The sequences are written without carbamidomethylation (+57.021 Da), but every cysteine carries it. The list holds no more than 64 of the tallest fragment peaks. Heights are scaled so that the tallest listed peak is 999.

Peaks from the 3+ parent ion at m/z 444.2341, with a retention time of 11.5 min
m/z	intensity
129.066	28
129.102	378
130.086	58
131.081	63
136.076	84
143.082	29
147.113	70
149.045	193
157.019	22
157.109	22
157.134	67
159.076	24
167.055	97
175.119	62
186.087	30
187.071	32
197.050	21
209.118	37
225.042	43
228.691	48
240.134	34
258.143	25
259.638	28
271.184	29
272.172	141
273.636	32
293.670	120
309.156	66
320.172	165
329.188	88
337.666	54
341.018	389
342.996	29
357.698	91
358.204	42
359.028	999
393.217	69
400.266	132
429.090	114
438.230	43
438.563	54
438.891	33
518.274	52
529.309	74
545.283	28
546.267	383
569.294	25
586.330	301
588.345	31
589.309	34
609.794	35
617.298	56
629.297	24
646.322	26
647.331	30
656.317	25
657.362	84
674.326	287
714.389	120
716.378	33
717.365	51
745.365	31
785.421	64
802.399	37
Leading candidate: RYPEAGAGEKPR - 99%
Mods: none; Chemical formula: C57H91N19O18; Calculated mass: 1329.6789 Da; Precursor mass error: +1.1 ppm; Matched intensity: 50%; Bonds covered: 10 of 11; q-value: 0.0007; Precursor neutral mass: 1329.680 Da
Identified fragments:
y(1) +R: 175.119
y(2) +P: 272.172
y(3) +K: 400.266
y(4) +E: 529.309
y(5) +G: 586.330
y(5)++: 293.670
y(6) +A: 657.362
y(6)++: 329.188
y(7) +G: 714.389
y(7)++: 357.698
y(8) +A: 785.421
y(8)++: 393.217
b(2) +RY: 320.172
b(3)++ +P: 209.118
b(4) +E: 546.267
b(4)++: 273.636
b(5) +A: 617.298
b(5)++: 309.156
b(6) +G: 674.326
b(6)++: 337.666
b(7) +A: 745.365
y(1)-H2O: 157.109
b(6)-H2O: 656.317
a(4): 518.274
a(5): 589.309
a(7): 717.365
precursor-H2O+++: 438.230
precursor-NH3+++: 438.563
int(AG): 129.066
int(GE-CO): 159.076
int(GAG): 186.087
int(GE): 187.071
int(EK-H2O): 240.134
int(EK): 258.143
Imm-Y: 136.076

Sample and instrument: Proteins were proteolysed with trypsin. Acquisition details: instrument Q Exactive HF, fragmentation HCD.